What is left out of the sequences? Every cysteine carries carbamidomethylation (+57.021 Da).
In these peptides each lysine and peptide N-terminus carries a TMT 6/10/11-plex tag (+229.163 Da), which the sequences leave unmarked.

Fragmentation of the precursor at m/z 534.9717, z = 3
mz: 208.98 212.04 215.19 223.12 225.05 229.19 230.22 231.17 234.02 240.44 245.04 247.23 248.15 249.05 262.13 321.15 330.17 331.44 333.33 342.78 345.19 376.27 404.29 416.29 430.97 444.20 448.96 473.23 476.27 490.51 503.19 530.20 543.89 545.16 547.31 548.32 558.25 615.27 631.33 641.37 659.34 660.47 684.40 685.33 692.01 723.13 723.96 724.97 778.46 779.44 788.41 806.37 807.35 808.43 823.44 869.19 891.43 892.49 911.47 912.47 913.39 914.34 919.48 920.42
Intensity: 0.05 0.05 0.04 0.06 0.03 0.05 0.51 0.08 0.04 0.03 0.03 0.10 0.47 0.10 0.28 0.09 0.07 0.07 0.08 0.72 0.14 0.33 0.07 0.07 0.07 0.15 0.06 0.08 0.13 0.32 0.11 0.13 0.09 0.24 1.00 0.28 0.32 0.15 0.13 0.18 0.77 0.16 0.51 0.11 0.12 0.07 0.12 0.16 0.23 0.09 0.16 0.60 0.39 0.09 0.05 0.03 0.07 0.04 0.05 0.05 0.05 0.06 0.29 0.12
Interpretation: DVNTFIHGNK [very high]
Matched intensity: 58%
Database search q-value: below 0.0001
Protein match: Angiogenin (Ang, P21570)
Organism: Mus musculus
Measured neutral mass: 1601.893 Da
Order not shown by the fragments: G8-N9
Ions assigned: 547.31 (y3), 659.34 (b4), 342.78 (y4^2), 806.37 (b5), 684.40 (y4), 807.35 (b5 13C), 376.27 (y1), 558.25 (b3), 919.48 (b6), 548.32 (y3 13C), 641.37 (b4-H2O), 660.47 (b4 13C), 788.41 (b5-H2O), 444.20 (b2), 345.19 (b1), 530.20 (a3 or y3-NH3), 631.33 (a4), 920.42 (b6 13C), 685.33 (y4 13C), 416.29 (a2)

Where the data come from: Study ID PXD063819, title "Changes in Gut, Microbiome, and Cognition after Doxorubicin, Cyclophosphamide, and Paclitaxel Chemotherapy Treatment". The analysed material came from Mus musculus. The digestion used trypsin. MS instrument: Orbitrap Eclipse. The fragment scans are low resolution (about ±0.5 m/z).